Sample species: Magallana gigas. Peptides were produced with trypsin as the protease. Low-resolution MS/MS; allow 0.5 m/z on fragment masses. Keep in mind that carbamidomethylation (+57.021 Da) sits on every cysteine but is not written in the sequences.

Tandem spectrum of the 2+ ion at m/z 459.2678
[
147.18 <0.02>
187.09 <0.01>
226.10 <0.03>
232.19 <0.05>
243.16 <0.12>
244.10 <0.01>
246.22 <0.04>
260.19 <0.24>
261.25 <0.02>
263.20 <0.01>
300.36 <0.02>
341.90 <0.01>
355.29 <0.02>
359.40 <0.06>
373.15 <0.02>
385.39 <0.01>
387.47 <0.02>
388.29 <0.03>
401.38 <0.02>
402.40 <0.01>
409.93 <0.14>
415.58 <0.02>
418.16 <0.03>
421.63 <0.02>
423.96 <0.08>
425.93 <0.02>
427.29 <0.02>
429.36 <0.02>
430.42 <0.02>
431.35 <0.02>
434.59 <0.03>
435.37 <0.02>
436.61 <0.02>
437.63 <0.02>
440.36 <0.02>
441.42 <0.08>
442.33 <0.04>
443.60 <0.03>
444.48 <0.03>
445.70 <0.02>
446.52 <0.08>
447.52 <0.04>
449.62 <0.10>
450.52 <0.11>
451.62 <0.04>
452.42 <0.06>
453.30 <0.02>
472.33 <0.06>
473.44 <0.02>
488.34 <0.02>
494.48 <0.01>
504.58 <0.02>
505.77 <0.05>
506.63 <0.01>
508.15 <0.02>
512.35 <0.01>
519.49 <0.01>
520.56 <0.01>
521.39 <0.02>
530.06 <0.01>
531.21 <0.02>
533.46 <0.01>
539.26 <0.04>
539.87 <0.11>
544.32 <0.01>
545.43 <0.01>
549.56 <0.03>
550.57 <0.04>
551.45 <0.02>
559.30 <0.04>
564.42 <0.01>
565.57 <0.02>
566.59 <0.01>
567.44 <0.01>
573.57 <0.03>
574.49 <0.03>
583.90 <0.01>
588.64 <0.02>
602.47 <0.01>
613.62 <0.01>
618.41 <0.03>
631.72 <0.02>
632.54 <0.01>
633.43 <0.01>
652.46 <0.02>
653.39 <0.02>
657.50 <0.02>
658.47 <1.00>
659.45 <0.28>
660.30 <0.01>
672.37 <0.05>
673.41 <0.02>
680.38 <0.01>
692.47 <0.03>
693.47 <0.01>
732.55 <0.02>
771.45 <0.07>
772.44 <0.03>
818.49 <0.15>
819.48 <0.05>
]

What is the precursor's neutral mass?
A neutral mass of 916.521 Da follows from (m/z − 1.00728) × 2.

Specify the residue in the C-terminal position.
Lysine, K.

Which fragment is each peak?
147.18: y1, 246.22: y2, 359.40: y3, 472.33: y4, 658.47: y5, 818.49: y6, 409.93: y6^2, 260.19: b2, 559.30: b4, 672.37: b5, 771.45: b6, 232.19: a2, 418.16: a3, 450.52: prec-H2O^2, 473.44: y4 13C, 659.45: y5 13C, 673.41: b5 13C, 772.44: b6 13C, 819.48: y6 13C

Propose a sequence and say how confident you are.
VCWILVK (99%)

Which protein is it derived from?
Uncharacterized protein (A0A8W8KKI2), residues 223 to 229; the same sequence is also encoded elsewhere (other genes: 1).